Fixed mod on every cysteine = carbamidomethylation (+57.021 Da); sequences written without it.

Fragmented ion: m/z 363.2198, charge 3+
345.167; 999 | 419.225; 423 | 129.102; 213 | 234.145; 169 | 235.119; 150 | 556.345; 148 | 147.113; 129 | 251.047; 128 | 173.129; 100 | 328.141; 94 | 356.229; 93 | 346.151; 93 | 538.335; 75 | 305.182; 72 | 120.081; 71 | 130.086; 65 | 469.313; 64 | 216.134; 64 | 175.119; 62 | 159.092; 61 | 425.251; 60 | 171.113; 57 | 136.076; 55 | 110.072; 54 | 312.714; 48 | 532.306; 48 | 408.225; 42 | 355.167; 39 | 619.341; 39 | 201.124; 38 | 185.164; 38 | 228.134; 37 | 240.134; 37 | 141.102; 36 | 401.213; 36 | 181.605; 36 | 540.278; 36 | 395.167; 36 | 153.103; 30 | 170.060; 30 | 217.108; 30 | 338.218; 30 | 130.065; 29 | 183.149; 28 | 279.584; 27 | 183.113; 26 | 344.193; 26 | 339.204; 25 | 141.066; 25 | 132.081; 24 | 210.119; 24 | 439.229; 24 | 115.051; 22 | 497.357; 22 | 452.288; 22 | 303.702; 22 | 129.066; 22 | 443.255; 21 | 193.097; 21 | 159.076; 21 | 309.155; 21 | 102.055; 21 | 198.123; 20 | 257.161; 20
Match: KQVLSLGGASK
Certainty: 99%
Modifications: none
Calculated mass: 1086.6397 Da
Precursor mass error: -2.0 ppm
Bonds covered: 9 of 10
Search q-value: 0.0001
Taxon: Mus musculus
Assignments:
345.167; 999 "unknown" | 419.225; 423 "y5" | 129.102; 213 "y1-H2O" | 234.145; 169 "y2" | 235.119; 150 "unknown" | 556.345; 148 "b5" | 147.113; 129 "y1" | 251.047; 128 "unknown" | 173.129; 100 "unknown" | 328.141; 94 "unknown" | 356.229; 93 "b3" | 346.151; 93 "unknown" | 538.335; 75 "b5-H2O" | 305.182; 72 "y3" | 120.081; 71 "unknown" | 130.086; 65 "y1-NH3" | 469.313; 64 "b4" | 216.134; 64 "y2-H2O" | 175.119; 62 "unknown" | 159.092; 61 "unknown" | 425.251; 60 "unknown" | 171.113; 57 "unknown" | 136.076; 55 "unknown" | 110.072; 54 "unknown" | 312.714; 48 "unknown" | 532.306; 48 "y6" | 408.225; 42 "unknown" | 355.167; 39 "unknown" | 619.341; 39 "y7" | 201.124; 38 "unknown" | 185.164; 38 "unknown" | 228.134; 37 "LGG internal" | 240.134; 37 "b2-NH3" | 141.102; 36 "unknown" | 401.213; 36 "y5-H2O" | 181.605; 36 "y4++" | 540.278; 36 "unknown" | 395.167; 36 "unknown" | 153.103; 30 "unknown" | 170.060; 30 "unknown" | 217.108; 30 "unknown" | 338.218; 30 "b3-H2O" | 130.065; 29 "unknown" | 183.149; 28 "unknown" | 279.584; 27 "unknown" | 183.113; 26 "unknown" | 344.193; 26 "y4-H2O" | 339.204; 25 "b3-NH3" | 141.066; 25 "unknown" | 132.081; 24 "unknown" | 210.119; 24 "y5++" | 439.229; 24 "unknown" | 115.051; 22 "unknown" | 497.357; 22 "unknown" | 452.288; 22 "b4-NH3" | 303.702; 22 "unknown" | 129.066; 22 "unknown" | 443.255; 21 "unknown" | 193.097; 21 "unknown" | 159.076; 21 "unknown" | 309.155; 21 "unknown" | 102.055; 21 "unknown" | 198.123; 20 "unknown" | 257.161; 20 "b2"

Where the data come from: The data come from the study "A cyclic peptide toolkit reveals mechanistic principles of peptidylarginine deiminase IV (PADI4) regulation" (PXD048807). Sample species: Mus musculus. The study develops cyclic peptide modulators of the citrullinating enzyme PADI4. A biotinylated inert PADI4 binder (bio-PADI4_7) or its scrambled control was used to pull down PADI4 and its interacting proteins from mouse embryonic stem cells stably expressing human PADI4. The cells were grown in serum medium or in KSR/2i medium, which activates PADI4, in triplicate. Experimental condition: strain: E14 mouse embryonic stem cells; material: cell lysate; genotype: stable expression of human PADI4; extract: cyclic peptide pull-down. Digestion: trypsin. Data were collected with HCD fragmentation on Q Exactive.